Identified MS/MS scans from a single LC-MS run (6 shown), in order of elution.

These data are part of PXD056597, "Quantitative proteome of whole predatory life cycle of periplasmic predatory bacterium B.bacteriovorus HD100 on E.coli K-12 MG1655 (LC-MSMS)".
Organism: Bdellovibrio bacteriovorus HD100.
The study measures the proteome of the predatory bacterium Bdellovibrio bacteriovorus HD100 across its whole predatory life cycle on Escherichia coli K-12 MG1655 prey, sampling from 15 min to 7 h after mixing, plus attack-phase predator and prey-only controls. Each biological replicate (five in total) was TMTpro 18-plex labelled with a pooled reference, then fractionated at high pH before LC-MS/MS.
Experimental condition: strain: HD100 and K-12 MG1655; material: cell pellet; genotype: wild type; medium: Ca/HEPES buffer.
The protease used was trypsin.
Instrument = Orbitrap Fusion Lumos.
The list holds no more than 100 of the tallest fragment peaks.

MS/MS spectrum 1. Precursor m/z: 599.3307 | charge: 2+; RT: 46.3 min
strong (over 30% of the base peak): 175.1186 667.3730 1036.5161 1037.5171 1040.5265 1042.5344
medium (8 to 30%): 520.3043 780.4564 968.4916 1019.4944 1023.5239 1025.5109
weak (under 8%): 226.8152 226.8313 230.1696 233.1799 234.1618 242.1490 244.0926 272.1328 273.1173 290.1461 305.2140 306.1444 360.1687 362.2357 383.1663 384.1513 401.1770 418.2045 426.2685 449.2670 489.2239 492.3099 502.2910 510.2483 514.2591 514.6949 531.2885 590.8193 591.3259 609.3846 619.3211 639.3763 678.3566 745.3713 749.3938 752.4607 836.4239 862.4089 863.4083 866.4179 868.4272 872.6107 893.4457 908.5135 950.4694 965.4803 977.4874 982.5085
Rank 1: [TMTpro]-GSAFIQDR (firm, 99%)
Labelled peaks:
- y1, 175.12
- y2, 290.15
- y3, 418.20
- y4, 531.29
- y5, 678.36
- y6, 749.39
- y7, 836.42
- b1, 362.24
- b2, 449.27
- b3, 520.30
- b4, 667.37
- b5, 780.46
- b6, 908.51
- y2-H2O, 272.13
- y2-NH3, 273.12
- y3-NH3, 401.18
- y4-NH3, 514.26
- b3-H2O, 502.29
- a3, 492.31
- a4, 639.38
- a5, 752.46
- parent-NH3++, 590.82
- int. SAF, 306.14
- tag ion, 305.21
- parent-NH3++ iso1, 591.33

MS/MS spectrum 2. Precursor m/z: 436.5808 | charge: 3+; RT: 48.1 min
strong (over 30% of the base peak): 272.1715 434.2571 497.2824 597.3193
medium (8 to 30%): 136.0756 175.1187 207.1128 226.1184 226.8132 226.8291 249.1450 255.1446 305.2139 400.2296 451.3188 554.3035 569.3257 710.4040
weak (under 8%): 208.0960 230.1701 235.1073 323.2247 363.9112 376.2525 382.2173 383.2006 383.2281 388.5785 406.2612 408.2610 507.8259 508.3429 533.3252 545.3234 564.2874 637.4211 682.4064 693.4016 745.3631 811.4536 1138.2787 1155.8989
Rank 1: [TMTpro]-EYLTPQPR (firm, 99%)
Labelled peaks:
- y1, 175.12
- y2, 272.17
- y3, 400.23
- y4, 497.28
- y4++, 249.15
- b1, 434.26
- b2, 597.32
- b3, 710.40
- b4, 811.45
- y2-NH3, 255.14
- y3-H2O, 382.22
- y3-NH3, 383.20
- y6-H2O, 693.40
- a1, 406.26
- a2, 569.33
- a3, 682.41
- int. PQ, 226.12
- Imm-Y, 136.08
- tag ion, 305.21

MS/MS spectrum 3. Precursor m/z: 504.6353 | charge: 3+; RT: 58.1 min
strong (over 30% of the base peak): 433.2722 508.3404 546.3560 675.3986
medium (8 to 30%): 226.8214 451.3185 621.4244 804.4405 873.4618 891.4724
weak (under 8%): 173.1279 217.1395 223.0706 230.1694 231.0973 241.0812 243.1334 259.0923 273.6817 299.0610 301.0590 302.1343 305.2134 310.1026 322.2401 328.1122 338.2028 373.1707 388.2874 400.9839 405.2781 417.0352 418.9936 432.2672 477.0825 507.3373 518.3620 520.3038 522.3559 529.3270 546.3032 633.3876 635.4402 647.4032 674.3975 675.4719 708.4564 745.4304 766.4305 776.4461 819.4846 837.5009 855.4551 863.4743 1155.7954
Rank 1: [TMTpro]-QLEESLGK[TMTpro] (firm, 99%)
Labelled peaks:
- y1, 451.32
- y2, 508.34
- y3, 621.42
- y4, 708.46
- y5, 837.50
- b1, 433.27
- b2, 546.36
- b3, 675.40
- b4, 804.44
- b5, 891.47
- y5-H2O, 819.48
- b2-NH3, 529.33
- b5-H2O, 873.46
- a1, 405.28
- a2, 518.36
- a3, 647.40
- a4, 776.45
- a5, 863.47
- int. EE-CO, 231.10
- int. EE-H2O, 241.08
- int. LE, 243.13
- int. EE, 259.09
- tag ion, 305.21

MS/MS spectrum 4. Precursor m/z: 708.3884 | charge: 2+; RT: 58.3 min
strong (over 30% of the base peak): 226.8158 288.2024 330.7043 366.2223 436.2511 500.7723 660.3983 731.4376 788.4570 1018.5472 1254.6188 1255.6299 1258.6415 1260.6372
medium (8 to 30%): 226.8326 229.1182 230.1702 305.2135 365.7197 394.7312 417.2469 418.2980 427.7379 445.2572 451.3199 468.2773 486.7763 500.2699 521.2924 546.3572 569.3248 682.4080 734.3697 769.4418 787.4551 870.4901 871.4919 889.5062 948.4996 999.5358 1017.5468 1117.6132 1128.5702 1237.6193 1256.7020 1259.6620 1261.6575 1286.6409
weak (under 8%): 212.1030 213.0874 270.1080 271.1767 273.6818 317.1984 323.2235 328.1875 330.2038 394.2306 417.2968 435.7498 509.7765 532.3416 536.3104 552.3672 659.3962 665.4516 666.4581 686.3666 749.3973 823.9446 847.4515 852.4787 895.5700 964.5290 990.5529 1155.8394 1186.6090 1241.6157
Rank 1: [TMTpro]-YTLSTEELR (good, 90%)
Labelled peaks:
- y2, 288.20
- y3, 417.25
- y6, 734.37
- y7, 847.45
- y8, 948.50
- b1, 468.28
- b2, 569.32
- b3, 682.41
- b4, 769.44
- b5, 870.49
- b6, 999.54
- b7, 1128.57
- y2-NH3, 271.18
- b5-H2O, 852.48
- tag ion, 305.21

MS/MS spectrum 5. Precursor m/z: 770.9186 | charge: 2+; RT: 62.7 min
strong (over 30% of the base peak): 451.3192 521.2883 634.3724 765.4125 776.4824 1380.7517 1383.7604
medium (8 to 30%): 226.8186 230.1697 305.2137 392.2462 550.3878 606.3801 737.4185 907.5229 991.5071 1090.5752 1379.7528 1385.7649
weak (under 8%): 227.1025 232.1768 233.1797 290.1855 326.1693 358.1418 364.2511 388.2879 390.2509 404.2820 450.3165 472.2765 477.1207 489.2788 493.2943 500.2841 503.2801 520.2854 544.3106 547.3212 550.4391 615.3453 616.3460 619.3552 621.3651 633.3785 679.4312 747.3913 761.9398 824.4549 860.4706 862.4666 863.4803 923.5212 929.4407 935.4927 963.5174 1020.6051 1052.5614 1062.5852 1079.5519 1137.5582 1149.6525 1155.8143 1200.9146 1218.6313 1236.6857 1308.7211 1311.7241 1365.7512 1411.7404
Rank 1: [TMTpro]-VSDAFVEAGSVR (good, 90%)
Labelled peaks:
- y5, 489.28
- y9, 935.49
- y11, 1137.56
- b1, 404.28
- b5, 824.45
- b6, 923.52
- b7, 1052.56
- tag ion, 305.21
Apparently also in the isolation window: [TMTpro]-SEIMPEVK[TMTpro], 2+, precursor 770.95. Ions: y1 451.32, b2 521.29, y2 550.39, b3 634.37, y3 679.43, b4 765.41, y4 776.48, b5 862.47, y5 907.52, b6 991.51, y6 1020.61, b7 1090.58, y7 1149.65

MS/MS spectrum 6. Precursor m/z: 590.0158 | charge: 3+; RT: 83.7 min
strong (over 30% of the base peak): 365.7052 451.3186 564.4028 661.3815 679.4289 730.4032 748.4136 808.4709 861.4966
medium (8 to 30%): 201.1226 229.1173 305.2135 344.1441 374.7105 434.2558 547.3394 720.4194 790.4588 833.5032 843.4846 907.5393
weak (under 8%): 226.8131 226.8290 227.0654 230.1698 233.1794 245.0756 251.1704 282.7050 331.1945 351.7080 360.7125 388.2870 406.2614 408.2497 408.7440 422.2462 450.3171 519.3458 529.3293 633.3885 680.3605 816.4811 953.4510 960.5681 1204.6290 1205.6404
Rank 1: [TMTpro]-ELNSIVEDLK[TMTpro] (firm, 99%)
Labelled peaks:
- y1, 451.32
- y2, 564.40
- y2++, 282.71
- y3, 679.43
- y4, 808.47
- y5, 907.54
- b1, 434.26
- b2, 547.34
- b3, 661.38
- b4, 748.41
- b5, 861.50
- b6, 960.57
- b8, 1204.63
- y4-H2O, 790.46
- b2-H2O, 529.33
- b4-H2O, 730.40
- b5-H2O, 843.48
- a1, 406.26
- a2, 519.35
- a3, 633.39
- a4, 720.42
- a5, 833.50
- int. SI, 201.12
- int. ED-H2O, 227.07
- int. VE, 229.12
- int. ED, 245.08
- int. VED, 344.14
- tag ion, 305.21
- b8 iso1, 1205.64